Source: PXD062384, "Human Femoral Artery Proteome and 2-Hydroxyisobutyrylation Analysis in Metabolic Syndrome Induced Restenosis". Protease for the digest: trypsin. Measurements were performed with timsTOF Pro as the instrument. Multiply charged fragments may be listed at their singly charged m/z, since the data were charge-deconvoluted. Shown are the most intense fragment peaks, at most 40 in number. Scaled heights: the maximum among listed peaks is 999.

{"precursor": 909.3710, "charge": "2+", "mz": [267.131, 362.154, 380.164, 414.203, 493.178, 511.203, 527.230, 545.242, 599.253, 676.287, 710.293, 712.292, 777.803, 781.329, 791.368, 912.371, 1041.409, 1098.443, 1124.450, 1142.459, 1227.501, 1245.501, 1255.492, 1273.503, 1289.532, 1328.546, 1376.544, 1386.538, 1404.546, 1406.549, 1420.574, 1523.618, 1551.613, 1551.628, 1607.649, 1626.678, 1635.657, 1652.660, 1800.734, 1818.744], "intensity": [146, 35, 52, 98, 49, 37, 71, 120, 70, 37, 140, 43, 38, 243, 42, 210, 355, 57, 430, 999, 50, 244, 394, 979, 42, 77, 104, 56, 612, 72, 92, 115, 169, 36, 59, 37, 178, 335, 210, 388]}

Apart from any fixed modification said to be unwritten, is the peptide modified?
None.

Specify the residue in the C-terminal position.
Phenylalanine, i.e. F.

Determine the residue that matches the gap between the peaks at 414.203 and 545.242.
The gap comes to 131.039. The residue that fits is methionine (M), residue mass 131.040.

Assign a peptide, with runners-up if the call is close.
PSQMEHAMETMMFTF (confident, 98%)

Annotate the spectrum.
{"y2": 267.131, "internal MFT-H2O": 362.154, "internal MFT": 380.164, "y3": 414.203, "internal METM": 493.178, "internal TMMF": 511.203, "y4-H2O": 527.230, "y4": 545.242, "y5": 676.287, "b6": 710.293, "b7": 781.329, "b8": 912.371, "b9": 1041.409, "b10-H2O": 1124.450, "b10": 1142.459, "y10-H2O": 1227.501, "y10": 1245.501, "b11-H2O": 1255.492, "b11": 1273.503, "a12": 1376.544, "b12-H2O": 1386.538, "b12": 1404.546, "a13": 1523.618, "b13": 1551.613, "b14": 1652.660}

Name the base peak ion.
What appears at m/z 1142.459 is b10, namely the first 10 residues (PSQMEHAMET), charge 1+.